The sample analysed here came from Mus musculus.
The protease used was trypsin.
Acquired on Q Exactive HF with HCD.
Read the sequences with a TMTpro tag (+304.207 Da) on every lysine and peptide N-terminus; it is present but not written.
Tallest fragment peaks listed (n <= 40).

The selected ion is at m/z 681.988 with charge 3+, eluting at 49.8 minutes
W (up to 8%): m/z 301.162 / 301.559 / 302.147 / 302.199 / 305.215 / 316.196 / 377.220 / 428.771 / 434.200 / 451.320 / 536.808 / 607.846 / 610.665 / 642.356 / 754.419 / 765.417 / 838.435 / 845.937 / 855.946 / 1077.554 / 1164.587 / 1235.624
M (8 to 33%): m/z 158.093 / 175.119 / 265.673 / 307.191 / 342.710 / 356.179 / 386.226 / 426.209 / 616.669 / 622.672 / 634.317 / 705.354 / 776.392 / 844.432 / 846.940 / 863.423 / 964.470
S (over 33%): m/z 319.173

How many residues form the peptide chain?
It contains 16 residues.

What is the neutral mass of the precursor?
2042.942 Da, found by subtracting 1.00728 from the m/z and multiplying the difference by 3.

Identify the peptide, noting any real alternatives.
S[Phospho]RT[Phospho]ASLTSAASIDGSR 0.90; alternatively S[Phospho]RTAS[Phospho]LTSAASIDGSR 0.05
Same sequence; the site is what is uncertain.

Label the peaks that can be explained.
ion	m/z
y3	319.173
y1	175.119
y9	863.423
y10	964.470
y7	705.354
y6	634.317
y1-NH3	158.093
b3-H3PO4 2+	356.179
b2-H3PO4 2+	265.673
y8	776.392
y3-H2O	301.162
y11	1077.554
y4	434.200
y12	1164.587
y3-NH3	302.147
intact tag	305.215
y13	1235.624

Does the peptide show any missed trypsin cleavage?
1, on the C-terminal side of R2.

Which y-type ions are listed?
y1, y3, y4, y6, y7, y8, y9, y10, y11, y12 and y13.